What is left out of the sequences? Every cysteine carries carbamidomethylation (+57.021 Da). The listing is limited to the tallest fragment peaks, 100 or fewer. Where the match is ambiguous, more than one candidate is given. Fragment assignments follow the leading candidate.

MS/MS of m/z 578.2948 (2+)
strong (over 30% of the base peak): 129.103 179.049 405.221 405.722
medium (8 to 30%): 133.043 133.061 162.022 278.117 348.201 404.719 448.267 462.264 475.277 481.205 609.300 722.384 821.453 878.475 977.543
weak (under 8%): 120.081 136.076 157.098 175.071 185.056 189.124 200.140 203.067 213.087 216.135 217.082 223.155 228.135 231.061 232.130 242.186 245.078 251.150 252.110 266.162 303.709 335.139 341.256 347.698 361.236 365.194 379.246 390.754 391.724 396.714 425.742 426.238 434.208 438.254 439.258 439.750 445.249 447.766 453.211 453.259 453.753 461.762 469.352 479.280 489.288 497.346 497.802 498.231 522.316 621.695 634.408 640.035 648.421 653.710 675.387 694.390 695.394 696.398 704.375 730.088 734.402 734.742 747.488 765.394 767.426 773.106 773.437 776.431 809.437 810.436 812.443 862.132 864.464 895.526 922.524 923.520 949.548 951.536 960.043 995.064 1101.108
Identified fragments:
* 179.049 = y1
* 278.117 = y2
* 335.139 = y3
* 434.208 = y4
* 675.387 = y6
* 812.443 = y7
* 231.061 = b2
* 481.205 = b4
* 609.300 = b5
* 722.384 = b6
* 821.453 = b7
* 878.475 = b8
* 977.543 = b9
* 704.375 = b6-18
* 203.067 = a2
* 453.211 = a4
* 694.390 = a6
* 949.548 = a9
* 341.256 = int(KIV)
* 379.246 = int(LHK)
* 133.043 = immonium C(cam)
Sequence: DDLHKIVGVC - very high
Mods: only the fixed ones
From protein: Eukaryotic translation initiation factor 3 subunit M (LOC113508254, A0A7E5X1G5)
Organism: Trichoplusia ni
Precursor neutral mass: 1154.575 Da

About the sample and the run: Organism of origin: Trichoplusia ni. Conditions of this sample: strain: High Five cells; material: purified recombinant human UBR4/KCMF1/CALM1 complex with copurified insect proteins; extract: HisTrap affinity and size-exclusion purification. Proteins were cut into peptides with Asp-N. Mass spectrometer Orbitrap Exploris 480, fragmentation HCD.